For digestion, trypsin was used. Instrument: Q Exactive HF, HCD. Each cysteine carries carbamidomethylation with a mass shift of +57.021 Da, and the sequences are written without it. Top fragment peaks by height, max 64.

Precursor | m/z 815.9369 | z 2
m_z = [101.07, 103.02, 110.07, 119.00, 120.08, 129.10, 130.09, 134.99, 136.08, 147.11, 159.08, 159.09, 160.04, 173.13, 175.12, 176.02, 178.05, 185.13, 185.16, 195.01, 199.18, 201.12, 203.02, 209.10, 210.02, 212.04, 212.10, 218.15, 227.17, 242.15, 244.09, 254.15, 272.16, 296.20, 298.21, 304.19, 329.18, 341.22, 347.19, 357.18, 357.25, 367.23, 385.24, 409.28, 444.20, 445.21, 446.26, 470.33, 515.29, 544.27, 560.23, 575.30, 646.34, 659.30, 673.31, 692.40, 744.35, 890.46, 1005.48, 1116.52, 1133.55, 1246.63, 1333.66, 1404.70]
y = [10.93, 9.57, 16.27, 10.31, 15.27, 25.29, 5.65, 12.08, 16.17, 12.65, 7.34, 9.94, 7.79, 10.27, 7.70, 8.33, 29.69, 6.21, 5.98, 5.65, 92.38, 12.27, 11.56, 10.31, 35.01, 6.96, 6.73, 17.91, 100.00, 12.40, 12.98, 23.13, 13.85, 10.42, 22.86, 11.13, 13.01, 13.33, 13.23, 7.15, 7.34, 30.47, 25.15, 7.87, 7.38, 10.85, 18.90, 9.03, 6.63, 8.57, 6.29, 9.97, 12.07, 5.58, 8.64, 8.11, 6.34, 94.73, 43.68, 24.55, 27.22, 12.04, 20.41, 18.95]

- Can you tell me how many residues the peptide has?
  It contains 15 residues.

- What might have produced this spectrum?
  ILASLQDPFAEVEAK
Match probability: 0.99

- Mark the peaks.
  y1 (147.11); y2 (218.15); y3 (347.19); y4 (446.26); y5 (575.30); y6 (646.34); y8 (890.46); y9 (1005.48); y10 (1133.55); y11 (1246.63); y12 (1333.66); y13 (1404.70); b2 (227.17); b3 (298.21); b4 (385.24); y1-H2O (129.10); y1-NH3 (130.09); y2-NH3 (201.12); y3-H2O (329.18); y10-NH3 (1116.52); b4-H2O (367.23); a2 (199.18); a4 (357.25); internal AS (159.08); internal LA (185.13); internal LQ (242.15); internal QD (244.09); internal LAS-H2O (254.15); internal LAS (272.16); internal LQD (357.18); internal PFAE (445.21); internal PFAEV (544.27); internal PFAEVE (673.31); immonium Q (101.07); immonium F (120.08)

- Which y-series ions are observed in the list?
  y1, y2, y3, y4, y5, y6, y8, y9, y10, y11, y12 and y13.

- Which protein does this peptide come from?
  Kinesin-like protein KIF17 (Kif17, Q99PW8), residues 610 to 624.